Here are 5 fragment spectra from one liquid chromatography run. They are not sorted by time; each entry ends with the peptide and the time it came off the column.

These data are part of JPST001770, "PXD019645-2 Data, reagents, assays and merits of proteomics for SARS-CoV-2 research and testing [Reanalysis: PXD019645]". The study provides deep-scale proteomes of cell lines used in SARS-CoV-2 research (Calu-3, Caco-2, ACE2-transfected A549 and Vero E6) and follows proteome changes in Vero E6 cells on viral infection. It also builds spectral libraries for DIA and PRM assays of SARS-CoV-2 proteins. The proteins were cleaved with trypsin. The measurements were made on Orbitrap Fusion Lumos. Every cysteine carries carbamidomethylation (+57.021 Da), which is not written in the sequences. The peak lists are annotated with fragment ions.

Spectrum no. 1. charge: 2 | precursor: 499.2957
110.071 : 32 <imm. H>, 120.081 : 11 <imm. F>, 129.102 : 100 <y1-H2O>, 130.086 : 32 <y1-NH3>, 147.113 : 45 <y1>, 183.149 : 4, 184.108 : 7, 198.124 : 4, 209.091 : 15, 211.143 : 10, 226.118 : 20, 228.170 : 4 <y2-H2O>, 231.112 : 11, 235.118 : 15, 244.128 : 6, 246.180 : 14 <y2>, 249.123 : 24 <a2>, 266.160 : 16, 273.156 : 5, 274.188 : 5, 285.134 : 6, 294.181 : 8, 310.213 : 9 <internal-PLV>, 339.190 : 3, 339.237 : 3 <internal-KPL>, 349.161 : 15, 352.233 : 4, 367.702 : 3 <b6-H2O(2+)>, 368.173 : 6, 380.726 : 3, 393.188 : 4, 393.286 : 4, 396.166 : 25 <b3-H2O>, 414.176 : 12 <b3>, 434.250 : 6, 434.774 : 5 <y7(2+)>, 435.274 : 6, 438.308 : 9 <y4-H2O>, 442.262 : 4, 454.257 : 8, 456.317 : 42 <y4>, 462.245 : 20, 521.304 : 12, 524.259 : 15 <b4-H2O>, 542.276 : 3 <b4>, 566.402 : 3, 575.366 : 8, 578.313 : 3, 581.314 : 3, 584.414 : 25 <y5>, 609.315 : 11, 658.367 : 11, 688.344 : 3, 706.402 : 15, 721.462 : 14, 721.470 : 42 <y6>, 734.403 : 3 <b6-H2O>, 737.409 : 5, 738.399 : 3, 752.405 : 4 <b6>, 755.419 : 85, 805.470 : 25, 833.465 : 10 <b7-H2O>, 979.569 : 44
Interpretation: EFHKPLVK
Match probability: 0.99
Recorded at 3.5 min

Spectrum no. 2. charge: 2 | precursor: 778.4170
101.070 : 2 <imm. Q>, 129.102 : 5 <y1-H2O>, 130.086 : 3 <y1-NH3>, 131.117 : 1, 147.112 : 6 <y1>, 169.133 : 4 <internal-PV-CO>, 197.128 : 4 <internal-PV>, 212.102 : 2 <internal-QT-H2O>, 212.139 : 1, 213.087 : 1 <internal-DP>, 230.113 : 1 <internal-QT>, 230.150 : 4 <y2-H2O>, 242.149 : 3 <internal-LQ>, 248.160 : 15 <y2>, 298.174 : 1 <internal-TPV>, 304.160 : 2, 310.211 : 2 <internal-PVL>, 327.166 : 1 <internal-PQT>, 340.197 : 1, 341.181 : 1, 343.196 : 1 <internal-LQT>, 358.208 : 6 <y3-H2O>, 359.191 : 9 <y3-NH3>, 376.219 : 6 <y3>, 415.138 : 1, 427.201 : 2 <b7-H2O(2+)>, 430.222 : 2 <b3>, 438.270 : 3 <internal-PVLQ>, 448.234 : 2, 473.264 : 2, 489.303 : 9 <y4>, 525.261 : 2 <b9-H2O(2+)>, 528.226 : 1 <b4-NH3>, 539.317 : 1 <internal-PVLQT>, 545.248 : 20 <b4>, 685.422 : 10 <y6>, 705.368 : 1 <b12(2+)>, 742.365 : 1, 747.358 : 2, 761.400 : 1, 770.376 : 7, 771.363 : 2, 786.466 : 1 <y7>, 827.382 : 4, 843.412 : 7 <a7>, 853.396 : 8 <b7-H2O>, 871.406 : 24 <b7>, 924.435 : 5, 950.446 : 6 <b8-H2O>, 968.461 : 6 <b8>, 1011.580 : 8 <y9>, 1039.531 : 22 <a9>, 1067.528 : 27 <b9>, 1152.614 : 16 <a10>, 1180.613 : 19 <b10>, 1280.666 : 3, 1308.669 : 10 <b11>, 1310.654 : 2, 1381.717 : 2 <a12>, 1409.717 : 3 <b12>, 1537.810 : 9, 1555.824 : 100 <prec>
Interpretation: ICRDPQTPVLQTK
Match probability: 0.99
Recorded at 6.0 min

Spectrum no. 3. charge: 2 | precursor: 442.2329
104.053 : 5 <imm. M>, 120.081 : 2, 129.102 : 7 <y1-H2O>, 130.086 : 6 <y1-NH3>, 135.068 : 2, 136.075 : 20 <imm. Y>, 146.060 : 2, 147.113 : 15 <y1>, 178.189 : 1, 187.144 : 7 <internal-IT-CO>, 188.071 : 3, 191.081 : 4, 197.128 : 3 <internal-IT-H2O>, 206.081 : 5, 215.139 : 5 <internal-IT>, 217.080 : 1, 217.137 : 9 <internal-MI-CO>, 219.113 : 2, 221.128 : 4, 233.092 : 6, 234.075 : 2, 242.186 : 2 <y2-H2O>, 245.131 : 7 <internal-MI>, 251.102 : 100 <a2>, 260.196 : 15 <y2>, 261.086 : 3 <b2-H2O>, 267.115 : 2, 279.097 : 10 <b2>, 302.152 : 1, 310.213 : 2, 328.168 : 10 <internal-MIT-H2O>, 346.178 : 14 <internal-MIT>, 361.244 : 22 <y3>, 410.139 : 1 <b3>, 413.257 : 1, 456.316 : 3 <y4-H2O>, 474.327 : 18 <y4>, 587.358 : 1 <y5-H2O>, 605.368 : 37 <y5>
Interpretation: DYMITLK
Match probability: 0.99
Recorded at 10.9 min

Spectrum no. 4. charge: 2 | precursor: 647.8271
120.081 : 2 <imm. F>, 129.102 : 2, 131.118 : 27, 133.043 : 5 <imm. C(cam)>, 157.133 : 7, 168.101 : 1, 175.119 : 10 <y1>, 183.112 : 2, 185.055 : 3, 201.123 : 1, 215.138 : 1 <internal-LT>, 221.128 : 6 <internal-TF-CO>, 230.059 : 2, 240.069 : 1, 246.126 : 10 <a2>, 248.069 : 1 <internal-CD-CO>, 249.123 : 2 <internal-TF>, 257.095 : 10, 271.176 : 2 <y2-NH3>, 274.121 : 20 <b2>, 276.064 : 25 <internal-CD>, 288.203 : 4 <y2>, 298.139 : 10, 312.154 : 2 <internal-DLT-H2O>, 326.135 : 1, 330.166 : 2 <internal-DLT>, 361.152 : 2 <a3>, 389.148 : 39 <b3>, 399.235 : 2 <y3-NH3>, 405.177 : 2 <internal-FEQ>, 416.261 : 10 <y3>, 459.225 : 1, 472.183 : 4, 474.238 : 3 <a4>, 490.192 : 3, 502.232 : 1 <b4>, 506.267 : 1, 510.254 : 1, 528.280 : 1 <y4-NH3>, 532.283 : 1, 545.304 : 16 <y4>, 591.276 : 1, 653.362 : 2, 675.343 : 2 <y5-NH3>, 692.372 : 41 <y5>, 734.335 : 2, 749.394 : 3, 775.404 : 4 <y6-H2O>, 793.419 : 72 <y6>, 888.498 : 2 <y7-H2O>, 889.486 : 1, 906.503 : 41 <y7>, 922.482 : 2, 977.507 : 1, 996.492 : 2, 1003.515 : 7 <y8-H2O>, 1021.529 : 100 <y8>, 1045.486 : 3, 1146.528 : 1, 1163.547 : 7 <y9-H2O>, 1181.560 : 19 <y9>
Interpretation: LCDLTFEQIR
Match probability: 0.99
Recorded at 11.2 min

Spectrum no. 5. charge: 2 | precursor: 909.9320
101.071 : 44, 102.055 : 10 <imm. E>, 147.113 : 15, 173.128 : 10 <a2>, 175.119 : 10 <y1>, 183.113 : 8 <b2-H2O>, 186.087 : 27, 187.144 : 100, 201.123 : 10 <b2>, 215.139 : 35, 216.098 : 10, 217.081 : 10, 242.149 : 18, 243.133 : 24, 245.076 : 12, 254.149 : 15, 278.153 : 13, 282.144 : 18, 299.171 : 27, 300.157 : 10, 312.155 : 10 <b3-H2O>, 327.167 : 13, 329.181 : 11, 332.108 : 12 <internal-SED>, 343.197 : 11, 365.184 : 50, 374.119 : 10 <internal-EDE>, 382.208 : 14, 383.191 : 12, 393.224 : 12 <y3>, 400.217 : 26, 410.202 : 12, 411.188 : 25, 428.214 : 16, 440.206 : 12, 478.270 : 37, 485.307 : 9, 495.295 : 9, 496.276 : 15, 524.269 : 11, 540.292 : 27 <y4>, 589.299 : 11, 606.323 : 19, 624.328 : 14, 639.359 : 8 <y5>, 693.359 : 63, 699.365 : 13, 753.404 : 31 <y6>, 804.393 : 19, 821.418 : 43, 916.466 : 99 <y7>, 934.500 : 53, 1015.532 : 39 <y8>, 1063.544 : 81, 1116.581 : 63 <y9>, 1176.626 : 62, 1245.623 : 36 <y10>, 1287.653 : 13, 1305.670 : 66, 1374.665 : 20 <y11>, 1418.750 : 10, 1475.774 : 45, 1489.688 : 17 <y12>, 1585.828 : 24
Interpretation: LSEDEETVYNVFFAR
Match probability: 0.99
Recorded at 15.0 min